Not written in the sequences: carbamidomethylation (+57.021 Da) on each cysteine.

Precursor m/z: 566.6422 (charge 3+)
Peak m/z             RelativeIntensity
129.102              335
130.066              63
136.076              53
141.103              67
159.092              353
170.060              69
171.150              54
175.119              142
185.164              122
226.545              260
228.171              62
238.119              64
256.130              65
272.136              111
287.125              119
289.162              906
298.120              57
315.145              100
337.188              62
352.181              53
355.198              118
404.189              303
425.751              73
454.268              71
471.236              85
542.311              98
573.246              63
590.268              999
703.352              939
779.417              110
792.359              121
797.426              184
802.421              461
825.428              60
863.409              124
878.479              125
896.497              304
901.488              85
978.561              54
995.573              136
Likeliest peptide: VKWQPGTVVLWDNR
Match probability: 99%
Modified residues: none | Molecular formula: C79H120N22O20 | Intensity explained: 78% | Bonds covered: 9 of 13 | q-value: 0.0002 | Protein: TauD/TfdA-like domain-containing protein (FOMPIDRAFT_1046262, S8FT35) | Neutral mass: 1696.905 Da | Order not fixed by the main ion series: V1-K2, W3-Q4, P5-T7
Marked peaks:
159.092	W immonium
175.119	y1
228.171	b2
238.119	internal-PGT-H2O
256.130	internal-PGT
272.136	y2-NH3
287.125	y4-NH3²⁺
289.162	y2
315.145	internal-WQ
352.181	y5²⁺
355.198	internal-PGTV
404.189	y3
454.268	internal-PGTVV
542.311	b4
573.246	y4-NH3
590.268	y4
703.352	y5
779.417	b7-H2O
797.426	b7
802.421	y6
878.479	b8-H2O
896.497	b8
901.488	y7
995.573	b9

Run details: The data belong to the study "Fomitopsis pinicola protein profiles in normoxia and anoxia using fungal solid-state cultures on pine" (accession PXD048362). This one is from Fomitopsis pinicola. The sample was digested using trypsin. Source instrument: Orbitrap Exploris 480.